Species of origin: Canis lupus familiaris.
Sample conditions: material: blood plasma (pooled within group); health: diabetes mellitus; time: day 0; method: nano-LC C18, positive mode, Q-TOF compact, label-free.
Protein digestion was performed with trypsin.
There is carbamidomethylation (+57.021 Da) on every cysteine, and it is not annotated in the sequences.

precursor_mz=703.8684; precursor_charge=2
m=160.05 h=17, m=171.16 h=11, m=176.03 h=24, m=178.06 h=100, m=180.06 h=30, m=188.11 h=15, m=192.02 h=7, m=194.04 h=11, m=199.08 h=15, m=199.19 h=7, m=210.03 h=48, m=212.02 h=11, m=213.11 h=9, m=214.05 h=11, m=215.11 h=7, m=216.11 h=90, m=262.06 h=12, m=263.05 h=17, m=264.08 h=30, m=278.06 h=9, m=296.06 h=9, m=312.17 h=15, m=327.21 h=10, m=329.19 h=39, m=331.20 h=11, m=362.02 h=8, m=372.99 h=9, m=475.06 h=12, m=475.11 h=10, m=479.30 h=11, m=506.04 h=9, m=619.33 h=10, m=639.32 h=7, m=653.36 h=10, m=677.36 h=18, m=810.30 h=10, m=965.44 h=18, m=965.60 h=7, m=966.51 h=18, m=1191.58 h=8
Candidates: {"SQLICQAAGFSPK": 0.90}
Mods: only the fixed ones
Elemental formula: C61H99N17O19S
Calculated monoisotopic mass: 1405.7024 Da
Explained intensity: 29%
Bonds covered: 5 of 12
Neutral mass: 1405.722 Da
Annotated peaks:
m=160.05 h=17 = ?, m=171.16 h=11 = ?, m=176.03 h=24 = ?, m=178.06 h=100 = ?, m=180.06 h=30 = ?, m=188.11 h=15 = a2, m=192.02 h=7 = ?, m=194.04 h=11 = ?, m=199.08 h=15 = b2-NH3, m=199.19 h=7 = ?, m=210.03 h=48 = ?, m=212.02 h=11 = ?, m=213.11 h=9 = ?, m=214.05 h=11 = ?, m=215.11 h=7 = ?, m=216.11 h=90 = b2, m=262.06 h=12 = ?, m=263.05 h=17 = ?, m=264.08 h=30 = ?, m=278.06 h=9 = ?, m=296.06 h=9 = ?, m=312.17 h=15 = ?, m=327.21 h=10 = ?, m=329.19 h=39 = b3, m=331.20 h=11 = y3, m=362.02 h=8 = ?, m=372.99 h=9 = ?, m=475.06 h=12 = ?, m=475.11 h=10 = ?, m=479.30 h=11 = ?, m=506.04 h=9 = ?, m=619.33 h=10 = ?, m=639.32 h=7 = ?, m=653.36 h=10 = ?, m=677.36 h=18 = y7, m=810.30 h=10 = ?, m=965.44 h=18 = y9, m=965.60 h=7 = ?, m=966.51 h=18 = ?, m=1191.58 h=8 = y11